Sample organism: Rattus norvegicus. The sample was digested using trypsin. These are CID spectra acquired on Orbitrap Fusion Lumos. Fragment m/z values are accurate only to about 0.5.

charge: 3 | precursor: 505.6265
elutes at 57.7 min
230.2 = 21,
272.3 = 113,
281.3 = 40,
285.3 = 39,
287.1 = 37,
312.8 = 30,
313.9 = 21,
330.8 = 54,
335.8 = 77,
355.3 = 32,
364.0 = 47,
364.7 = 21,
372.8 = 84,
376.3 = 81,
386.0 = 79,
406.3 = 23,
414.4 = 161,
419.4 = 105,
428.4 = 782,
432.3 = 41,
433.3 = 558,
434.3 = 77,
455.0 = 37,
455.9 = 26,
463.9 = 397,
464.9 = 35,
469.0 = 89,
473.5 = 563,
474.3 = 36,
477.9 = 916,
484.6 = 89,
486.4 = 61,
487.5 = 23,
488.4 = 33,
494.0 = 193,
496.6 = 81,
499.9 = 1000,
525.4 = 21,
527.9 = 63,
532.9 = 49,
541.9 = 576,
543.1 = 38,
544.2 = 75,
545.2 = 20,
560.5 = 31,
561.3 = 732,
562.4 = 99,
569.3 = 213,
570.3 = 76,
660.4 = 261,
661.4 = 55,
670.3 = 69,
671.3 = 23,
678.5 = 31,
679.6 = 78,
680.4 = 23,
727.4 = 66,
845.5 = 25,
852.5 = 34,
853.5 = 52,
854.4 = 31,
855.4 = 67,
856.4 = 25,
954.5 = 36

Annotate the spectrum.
{"376.3": "y1 +K[+229.1629]", "433.3": "y2 +G", "561.3": "y3 +Q", "660.4": "y4 +V", "845.5": "y6 +GQ", "473.5": "y7++ +T", "432.3": "b2 +[+229.1629]-TT", "569.3": "b3 +H", "670.3": "b4 +T", "727.4": "b5 +G", "855.4": "b6 +Q", "428.4": "b6++", "954.5": "b7 +V", "477.9": "b7++", "541.9": "b8++ +Q", "419.4": "b6-H2O++", "469.0": "b7-H2O++", "499.9": "p-H2O+++", "434.3": "y2 isotope", "562.4": "y3 isotope", "661.4": "y4 isotope", "671.3": "b4 isotope", "856.4": "b6 isotope"}

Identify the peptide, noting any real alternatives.
[+229.1629]-TTHTGQVQGK[+229.1629] (confidence 99%)

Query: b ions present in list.
b2, b3, b4, b5, b6, b7 and b8.

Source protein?
Carboxylic ester hydrolase (Ces2, A0A9K3Y7J9), residues 37 to 46.

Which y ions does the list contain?
y1, y2, y3, y4, y6 and y7.